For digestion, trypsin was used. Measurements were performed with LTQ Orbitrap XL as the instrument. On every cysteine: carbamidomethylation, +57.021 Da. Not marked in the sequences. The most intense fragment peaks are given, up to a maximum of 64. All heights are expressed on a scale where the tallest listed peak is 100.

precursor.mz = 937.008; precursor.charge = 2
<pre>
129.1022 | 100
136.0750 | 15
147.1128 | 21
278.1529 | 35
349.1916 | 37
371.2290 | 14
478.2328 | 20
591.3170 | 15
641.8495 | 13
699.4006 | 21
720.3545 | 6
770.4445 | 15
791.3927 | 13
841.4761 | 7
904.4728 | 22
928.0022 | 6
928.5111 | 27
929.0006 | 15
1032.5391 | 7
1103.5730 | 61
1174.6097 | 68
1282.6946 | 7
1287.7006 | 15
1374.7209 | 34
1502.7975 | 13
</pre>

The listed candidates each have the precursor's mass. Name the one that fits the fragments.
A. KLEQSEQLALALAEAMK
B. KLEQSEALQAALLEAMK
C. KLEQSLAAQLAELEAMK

Option C. b and y ion matches: 8 for A, 11 for B and 20 for C.

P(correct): 99%
Annotated peaks:
* 129.1022 = y1-H2O
* 147.1128 = y1
* 278.1529 = y2
* 349.1916 = y3
* 371.2290 = b3
* 478.2328 = y4
* 591.3170 = y5
* 641.8495 = b12 2+
* 699.4006 = b6
* 720.3545 = y6
* 770.4445 = b7
* 791.3927 = y7
* 841.4761 = b8
* 904.4728 = y8
* 928.0022 = precursor-H2O 2+
* 1032.5391 = y9
* 1103.5730 = y10
* 1174.6097 = y11
* 1282.6946 = b12
* 1287.7006 = y12
* 1374.7209 = y13
* 1502.7975 = y14